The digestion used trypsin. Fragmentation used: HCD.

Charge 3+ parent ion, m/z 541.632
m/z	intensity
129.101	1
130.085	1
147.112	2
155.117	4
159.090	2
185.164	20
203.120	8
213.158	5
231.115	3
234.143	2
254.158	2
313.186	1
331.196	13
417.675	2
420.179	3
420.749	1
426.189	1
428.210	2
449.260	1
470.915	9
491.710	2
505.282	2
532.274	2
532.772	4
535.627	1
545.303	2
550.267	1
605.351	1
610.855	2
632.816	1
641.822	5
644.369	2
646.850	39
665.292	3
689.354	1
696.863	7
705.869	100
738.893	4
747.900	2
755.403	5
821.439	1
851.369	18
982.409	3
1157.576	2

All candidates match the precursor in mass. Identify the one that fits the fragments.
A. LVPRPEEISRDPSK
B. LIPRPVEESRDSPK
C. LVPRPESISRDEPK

A

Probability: 0.99
Fragment assignments: 147.11 is y1; 234.14 is y2; 331.20 is y3; 689.35 is y6; 1157.58 is y10; 705.87 is y12++; 470.92 is y12+++; 755.40 is y13++; 213.16 is b2; 821.44 is b7; 646.85 is b11++; 738.89 is b13++; 129.10 is y1-H2O; 130.09 is y1-NH3; 313.19 is y3-H2O; 428.21 is y4-H2O; 696.86 is y12-H2O++; 185.16 is a2; 535.63 is precursor-H2O+++; 254.16 is internal PR